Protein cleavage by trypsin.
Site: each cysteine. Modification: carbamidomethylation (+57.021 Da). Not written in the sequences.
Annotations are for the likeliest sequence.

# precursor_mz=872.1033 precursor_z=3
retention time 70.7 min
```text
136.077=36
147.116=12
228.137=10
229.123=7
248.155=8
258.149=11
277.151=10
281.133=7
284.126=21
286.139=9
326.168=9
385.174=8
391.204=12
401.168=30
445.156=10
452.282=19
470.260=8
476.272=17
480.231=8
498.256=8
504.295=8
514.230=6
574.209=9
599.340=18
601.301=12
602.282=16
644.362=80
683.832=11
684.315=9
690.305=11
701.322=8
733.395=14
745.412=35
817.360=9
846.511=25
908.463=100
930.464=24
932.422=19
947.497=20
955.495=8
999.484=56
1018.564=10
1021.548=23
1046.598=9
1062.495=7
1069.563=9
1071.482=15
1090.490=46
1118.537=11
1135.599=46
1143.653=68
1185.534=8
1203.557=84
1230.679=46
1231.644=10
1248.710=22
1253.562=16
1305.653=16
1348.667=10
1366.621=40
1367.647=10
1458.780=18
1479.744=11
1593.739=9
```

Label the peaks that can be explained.
476.272: y4; 644.362: y6 +PA; 745.412: y7 +T; 908.463: y8 +Y; 1021.548: y9 +I; 1135.599: y10 +N; 452.282: b4; 930.464: b8; 1090.490: b9 +C; 1203.557: b10 +L; 1366.621: b11 +Y; 1479.744: b12 +L; 1593.739: b13 +N; 1230.679: y11-H2O; 1231.644: y11-NH3; 999.484: y17-H2O 2+; 1062.495: a9; 284.126: internal PAD; 385.174: internal TPAD; 498.256: internal PADLT; 136.077: Imm-Y

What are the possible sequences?
IPLQFSEDCLYLNIYTPADLTK [99%]

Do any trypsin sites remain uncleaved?
No site was missed.

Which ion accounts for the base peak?
The peak at m/z 908.463 is the ion y8, which here means the last 8 residues (YTPADLTK), charge 1+.

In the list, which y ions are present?
y4, y6, y7, y8, y9 and y10.

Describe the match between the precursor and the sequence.
Expected m/z 872.1085; deviation -6.0 ppm.